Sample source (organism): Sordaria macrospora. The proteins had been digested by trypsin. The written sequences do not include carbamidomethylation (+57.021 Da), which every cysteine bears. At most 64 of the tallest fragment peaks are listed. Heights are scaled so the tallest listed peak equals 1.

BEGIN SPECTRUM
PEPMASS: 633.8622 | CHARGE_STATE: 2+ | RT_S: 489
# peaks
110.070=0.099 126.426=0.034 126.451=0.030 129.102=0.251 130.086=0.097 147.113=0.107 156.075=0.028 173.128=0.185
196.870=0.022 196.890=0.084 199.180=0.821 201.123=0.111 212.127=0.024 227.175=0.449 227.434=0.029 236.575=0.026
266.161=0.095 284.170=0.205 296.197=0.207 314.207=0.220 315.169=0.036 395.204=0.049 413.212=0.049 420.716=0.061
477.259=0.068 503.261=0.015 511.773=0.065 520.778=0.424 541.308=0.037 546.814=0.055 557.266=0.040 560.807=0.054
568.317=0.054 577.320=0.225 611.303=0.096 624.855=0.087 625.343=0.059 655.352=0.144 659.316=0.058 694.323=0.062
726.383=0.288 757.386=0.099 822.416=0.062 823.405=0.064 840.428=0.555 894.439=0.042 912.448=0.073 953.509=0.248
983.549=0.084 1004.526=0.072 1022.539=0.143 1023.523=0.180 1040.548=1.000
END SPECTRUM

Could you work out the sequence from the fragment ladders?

Neutral mass 1265.710 Da (precursor m/z 633.8622, 2+).

y ladder from the C-terminus, baseline water + proton = 19.018:
y1 147.113: +128.095 = K
y2 284.170: +137.057 = H
y3 413.212: +129.042 = E
y4 541.308: +128.096 = K
y5 655.352: +114.044 = N
y6 726.383: +71.031 = A
y7 840.428: +114.045 = N
y8 953.509: +113.081 = L/I
y9 1040.548: +87.039 = S
MH+ - last y ion: 226.17 = tentatively L/I + L/I

The b series goes from the N-terminus, and its starting value is a proton (1.007):
b2 227.175: +226.168 = tentatively L/I + L/I
b3 314.207: +87.032 = S
b ion 983.549: +669.342 = a gap of unknown composition
From: last b ion; to: whole peptide (MH+ - H2O); difference: 265.16 = a gap (could be H + K, in either order)

These steps get as far as [226.168]SLNANKEHK, leaving the gaps open. Read L as L or I.

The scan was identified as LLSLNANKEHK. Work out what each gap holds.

226.168 Da is LL, whose residues add up to 226.168.
Its calculated mass is 1265.709 Da, and the precursor gives 1265.710.

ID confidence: 99%
Fragment assignments: 110.070 = H immonium, 129.102 = y1-H2O, 130.086 = y1-NH3, 147.113 = y1, 173.128 = internal LS-CO, 199.180 = a2, 201.123 = internal LS, 227.175 = b2, 266.161 = y2-H2O, 284.170 = y2, 296.197 = b3-H2O, 314.207 = b3, 395.204 = y3-H2O, 413.212 = y3, 420.716 = y7++, 477.259 = y8++, 511.773 = y9-H2O++, 520.778 = y9++, 541.308 = y4, 560.807 = b10++, 568.317 = y10-H2O++, 577.320 = y10++, 624.855 = precursor-H2O++, 625.343 = precursor-NH3++, 655.352 = y5, 726.383 = y6, 822.416 = y7-H2O, 823.405 = y7-NH3, 840.428 = y7, 953.509 = y8, 983.549 = b9, 1022.539 = y9-H2O, 1023.523 = y9-NH3, 1040.548 = y9